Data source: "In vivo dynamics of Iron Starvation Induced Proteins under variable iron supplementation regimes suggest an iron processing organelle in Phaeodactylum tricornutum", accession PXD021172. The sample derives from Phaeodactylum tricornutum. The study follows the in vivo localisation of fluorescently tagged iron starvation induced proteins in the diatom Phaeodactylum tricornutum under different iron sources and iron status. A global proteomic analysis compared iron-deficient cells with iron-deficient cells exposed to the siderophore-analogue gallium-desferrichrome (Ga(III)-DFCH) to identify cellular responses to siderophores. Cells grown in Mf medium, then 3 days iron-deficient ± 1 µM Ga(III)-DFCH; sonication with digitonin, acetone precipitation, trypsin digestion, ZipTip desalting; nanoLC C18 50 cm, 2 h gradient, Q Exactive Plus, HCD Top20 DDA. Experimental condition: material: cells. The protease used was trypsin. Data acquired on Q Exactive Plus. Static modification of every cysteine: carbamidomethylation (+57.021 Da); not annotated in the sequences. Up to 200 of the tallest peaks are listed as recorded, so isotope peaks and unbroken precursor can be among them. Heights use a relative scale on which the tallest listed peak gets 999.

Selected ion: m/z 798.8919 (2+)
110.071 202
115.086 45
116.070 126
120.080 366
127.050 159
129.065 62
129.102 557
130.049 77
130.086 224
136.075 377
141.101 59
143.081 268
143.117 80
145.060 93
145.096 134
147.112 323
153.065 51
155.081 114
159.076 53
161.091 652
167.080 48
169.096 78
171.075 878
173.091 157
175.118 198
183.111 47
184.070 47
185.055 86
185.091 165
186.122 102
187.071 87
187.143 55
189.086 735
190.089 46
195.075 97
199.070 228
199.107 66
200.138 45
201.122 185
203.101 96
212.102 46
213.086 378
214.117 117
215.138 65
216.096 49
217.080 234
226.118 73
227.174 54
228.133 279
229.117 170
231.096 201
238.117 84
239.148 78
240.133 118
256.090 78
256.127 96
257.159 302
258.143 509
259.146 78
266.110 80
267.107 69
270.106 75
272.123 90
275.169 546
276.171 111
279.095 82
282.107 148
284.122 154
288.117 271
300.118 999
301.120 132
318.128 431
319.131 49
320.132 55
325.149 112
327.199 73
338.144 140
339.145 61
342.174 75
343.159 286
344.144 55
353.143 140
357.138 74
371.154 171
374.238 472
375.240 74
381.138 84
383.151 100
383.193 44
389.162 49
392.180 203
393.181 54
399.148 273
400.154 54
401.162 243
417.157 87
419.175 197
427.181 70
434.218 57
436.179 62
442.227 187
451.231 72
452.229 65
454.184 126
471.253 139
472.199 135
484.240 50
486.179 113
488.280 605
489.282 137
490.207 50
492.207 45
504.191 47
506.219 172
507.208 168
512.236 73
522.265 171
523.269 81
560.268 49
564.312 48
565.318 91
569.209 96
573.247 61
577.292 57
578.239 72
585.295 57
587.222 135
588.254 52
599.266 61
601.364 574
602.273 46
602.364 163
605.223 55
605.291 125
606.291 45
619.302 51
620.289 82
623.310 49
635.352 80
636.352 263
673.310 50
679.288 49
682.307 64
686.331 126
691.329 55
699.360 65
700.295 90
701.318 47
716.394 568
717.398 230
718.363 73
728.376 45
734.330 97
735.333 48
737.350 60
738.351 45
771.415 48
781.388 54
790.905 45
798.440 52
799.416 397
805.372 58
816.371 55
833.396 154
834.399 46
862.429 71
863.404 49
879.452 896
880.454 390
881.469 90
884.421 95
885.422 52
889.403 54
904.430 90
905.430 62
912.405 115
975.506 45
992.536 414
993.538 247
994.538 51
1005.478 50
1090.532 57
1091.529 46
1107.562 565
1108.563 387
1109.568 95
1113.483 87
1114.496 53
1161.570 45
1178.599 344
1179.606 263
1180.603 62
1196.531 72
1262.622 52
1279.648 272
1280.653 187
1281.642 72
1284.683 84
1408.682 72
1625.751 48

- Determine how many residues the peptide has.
  Peptide length = 14 residues.

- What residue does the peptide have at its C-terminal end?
  K, that is, lysine.

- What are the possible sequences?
  TSETADLYDLNVQK (confident)

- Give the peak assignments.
  129.102 y1-H2O
130.086 y1-NH3
136.075 imm(Y)
145.096 internal TA-CO
147.112 y1
155.081 internal TA-H2O
159.076 internal AD-CO
161.091 a2
171.075 b2-H2O
173.091 internal TA
186.122 internal NV-CO
187.071 internal AD
189.086 b2
190.089 b2 isotope
199.070 internal SE-H2O
200.138 internal LN-CO
201.122 internal DL-CO
203.101 internal ET-CO
213.086 internal ET-H2O
214.117 internal NV
217.080 internal SE
228.133 internal LN
229.117 internal DL
231.096 internal ET
257.159 y2-H2O
258.143 y2-NH3
259.146 y2-NH3 isotope
270.106 internal TAD-H2O
275.169 y2
276.171 y2 isotope
279.095 internal YD
288.117 internal TAD
300.118 b3-H2O
301.120 b3-H2O isotope
318.128 b3
319.131 b3 isotope
327.199 internal LNV
342.174 internal NVQ
343.159 internal DLN
374.238 y3
375.240 y3 isotope
389.162 internal SETA
392.180 internal DLY
393.181 internal DLY isotope
401.162 b4-H2O
417.157 internal ETAD
419.175 b4
442.227 internal DLNV
471.253 y4-NH3
472.199 b5-H2O
488.280 y4
489.282 y4 isotope
490.207 b5
506.219 internal YDLN
507.208 internal DLYD
587.222 b6-H2O
601.364 y5
602.364 y5 isotope
699.360 y6-NH3
716.394 y6
717.398 y6 isotope
862.429 y7-NH3
879.452 y7
880.454 y7 isotope
975.506 y8-NH3
992.536 y8
993.538 y8 isotope
994.538 y8 2nd isotope
1090.532 y9-NH3
1091.529 y9-NH3 isotope
1107.562 y9
1108.563 y9 isotope
1109.568 y9 2nd isotope
1161.570 y10-NH3
1178.599 y10
1179.606 y10 isotope
1180.603 y10 2nd isotope
1262.622 y11-NH3
1279.648 y11
1280.653 y11 isotope
1408.682 y12

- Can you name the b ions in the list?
  b2, b3, b4 and b5.